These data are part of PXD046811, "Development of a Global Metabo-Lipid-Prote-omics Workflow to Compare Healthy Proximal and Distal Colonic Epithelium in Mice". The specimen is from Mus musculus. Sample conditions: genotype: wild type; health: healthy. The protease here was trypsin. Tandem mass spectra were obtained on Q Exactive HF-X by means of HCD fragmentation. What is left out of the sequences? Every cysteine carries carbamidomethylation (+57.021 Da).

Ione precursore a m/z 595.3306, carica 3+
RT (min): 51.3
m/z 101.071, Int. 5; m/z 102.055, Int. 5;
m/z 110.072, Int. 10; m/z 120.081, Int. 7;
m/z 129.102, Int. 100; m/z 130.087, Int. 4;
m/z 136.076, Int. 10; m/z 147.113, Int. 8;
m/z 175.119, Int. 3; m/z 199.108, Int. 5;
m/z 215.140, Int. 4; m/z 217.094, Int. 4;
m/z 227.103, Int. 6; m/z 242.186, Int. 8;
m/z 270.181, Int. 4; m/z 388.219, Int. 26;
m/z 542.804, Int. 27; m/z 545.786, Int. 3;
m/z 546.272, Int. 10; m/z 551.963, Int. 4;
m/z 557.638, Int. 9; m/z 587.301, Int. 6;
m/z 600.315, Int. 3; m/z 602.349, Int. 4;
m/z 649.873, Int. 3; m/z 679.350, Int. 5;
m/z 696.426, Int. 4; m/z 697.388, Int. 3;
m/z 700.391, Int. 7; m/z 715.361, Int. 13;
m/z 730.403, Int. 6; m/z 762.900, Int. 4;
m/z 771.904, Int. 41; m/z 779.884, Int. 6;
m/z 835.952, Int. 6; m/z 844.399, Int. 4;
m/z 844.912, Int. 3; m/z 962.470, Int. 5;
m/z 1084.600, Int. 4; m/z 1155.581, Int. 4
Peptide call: IKLTEDPEKQTLPGSK (confidence 99%)
Theoretical neutral mass: 1782.9727 Da | Precursor error: -1.5 ppm | Bond coverage: 9 of 15 | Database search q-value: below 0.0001 | Protein's organism: Mus musculus | Neutral mass: 1782.970 Da | Residues the ladder does not order: T4-E5, P7-K9, T11-L12, P13-S15
Fragment matches: 101.071 immonium Q, 102.055 immonium E, 129.102 y1-H2O, 130.087 y1-NH3, 147.113 y1, 199.108 int PE-CO, 215.140 int LT, 227.103 int PE, 242.186 b2, 388.219 y4, 542.804 y10²⁺, 557.638 y15³⁺, 600.315 y11²⁺, 602.349 y6, 697.388 int PEKQTL, 700.391 b6, 715.361 y13²⁺, 730.403 y7, 762.900 y14-H2O²⁺, 771.904 y14²⁺, 835.952 y15²⁺, 1084.600 y10